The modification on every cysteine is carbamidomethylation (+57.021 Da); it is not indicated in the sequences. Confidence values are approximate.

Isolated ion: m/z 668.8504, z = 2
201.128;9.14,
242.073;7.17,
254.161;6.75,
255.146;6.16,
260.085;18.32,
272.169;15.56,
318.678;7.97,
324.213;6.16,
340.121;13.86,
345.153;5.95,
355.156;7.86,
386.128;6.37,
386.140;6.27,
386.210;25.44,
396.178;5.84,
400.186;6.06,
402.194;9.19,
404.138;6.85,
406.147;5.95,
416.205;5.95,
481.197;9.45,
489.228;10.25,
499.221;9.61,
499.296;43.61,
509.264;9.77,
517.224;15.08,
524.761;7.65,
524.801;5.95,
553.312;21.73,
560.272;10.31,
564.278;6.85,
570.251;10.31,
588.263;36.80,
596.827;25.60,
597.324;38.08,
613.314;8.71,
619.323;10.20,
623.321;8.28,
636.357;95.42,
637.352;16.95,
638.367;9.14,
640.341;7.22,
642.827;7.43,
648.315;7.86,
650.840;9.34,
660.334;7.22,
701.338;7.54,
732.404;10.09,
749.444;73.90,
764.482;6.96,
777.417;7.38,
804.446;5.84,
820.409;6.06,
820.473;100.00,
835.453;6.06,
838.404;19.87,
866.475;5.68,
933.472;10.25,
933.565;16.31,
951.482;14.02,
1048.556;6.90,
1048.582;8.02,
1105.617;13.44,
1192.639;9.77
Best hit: GSSGDIALHINPR
Match confidence: firm
Alternatives: none found
Formula: C56H93N19O19; Calculated mass: 1335.6895 Da; Precursor error: -2.4 ppm; Backbone bonds with an ion: 11 of 12; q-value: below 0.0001; Precursor neutral mass: 1335.686 Da; Peptide ends: one end was not made by the enzyme
Fragment ions:
mz,ion
820.47,y7
636.36,y5
749.44,y6
499.30,y4
588.26,b7
596.83,y11^2
386.21,y3
553.31,y10^2
838.40,b9
260.09,int(SGD)
933.57,y8
272.17,y2
517.22,b6
951.48,b10
1105.62,y10
570.25,b7-18
489.23,a6
933.47,b10-18
619.32,y5-17
732.40,y6-17
1192.64,y11
499.22,b6-18
1048.58,y9
524.76,b11-17^2
701.34,b8
640.34,y12^2
660.33,p-17^2
404.14,b5
254.16,y2-18
386.13,b5-18
255.15,y2-17
820.41,b9-18
524.80,y9^2

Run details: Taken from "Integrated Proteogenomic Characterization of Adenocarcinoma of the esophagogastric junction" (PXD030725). Sample origin: Homo sapiens. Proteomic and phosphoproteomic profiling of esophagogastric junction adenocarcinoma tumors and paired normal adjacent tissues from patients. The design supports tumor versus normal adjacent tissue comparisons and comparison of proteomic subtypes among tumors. Recorded for this sample: material: esophagogastric junction tissue. The protein sample was treated with trypsin for digestion. The experiment used autoflex as its mass spectrometer.